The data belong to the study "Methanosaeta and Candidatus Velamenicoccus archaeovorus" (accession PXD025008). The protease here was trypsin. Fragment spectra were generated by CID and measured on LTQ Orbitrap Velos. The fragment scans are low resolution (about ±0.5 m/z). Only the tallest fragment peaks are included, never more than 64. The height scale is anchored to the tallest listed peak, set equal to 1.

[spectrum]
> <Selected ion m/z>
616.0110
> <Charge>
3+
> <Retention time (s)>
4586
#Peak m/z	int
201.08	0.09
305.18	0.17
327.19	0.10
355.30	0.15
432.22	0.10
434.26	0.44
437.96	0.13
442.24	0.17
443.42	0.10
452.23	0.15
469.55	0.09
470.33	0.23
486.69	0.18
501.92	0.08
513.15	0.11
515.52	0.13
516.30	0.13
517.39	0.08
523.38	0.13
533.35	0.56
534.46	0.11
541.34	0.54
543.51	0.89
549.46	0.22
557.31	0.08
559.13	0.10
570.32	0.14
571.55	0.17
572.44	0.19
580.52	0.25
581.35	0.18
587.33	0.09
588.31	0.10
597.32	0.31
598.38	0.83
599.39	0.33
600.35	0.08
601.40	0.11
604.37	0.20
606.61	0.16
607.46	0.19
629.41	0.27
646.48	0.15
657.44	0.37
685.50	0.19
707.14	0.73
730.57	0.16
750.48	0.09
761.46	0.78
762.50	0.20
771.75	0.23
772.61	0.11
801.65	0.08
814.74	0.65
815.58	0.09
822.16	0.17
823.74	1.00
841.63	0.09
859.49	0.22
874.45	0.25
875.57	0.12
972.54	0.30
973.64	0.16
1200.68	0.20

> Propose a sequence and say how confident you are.
LSPAFLTELIDLVETGK - very high

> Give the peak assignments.
305.18	y3 +TGK
434.26	y4 +E
533.35	y5 +V
646.48	y6 +L
761.46	y7 +D
874.45	y8 +I
437.96	y8^2
559.13	y10^2 +EL
823.74	y15^2
201.08	b2 +LS
629.41	b6
859.49	b8 +TE
972.54	b9 +L
543.51	b10^2 +I
1200.68	b11 +D
657.44	b12^2 +L
707.14	b13^2 +V
771.75	b14^2 +E
822.16	b15^2 +T
841.63	b16-18^2
730.57	b7 or y13-18^2
534.46	y5 iso1
762.50	y7 iso1
875.57	y8 iso1
973.64	b9 iso1

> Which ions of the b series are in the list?
b2, b6, b8, b9, b10, b11, b12, b13, b14 and b15.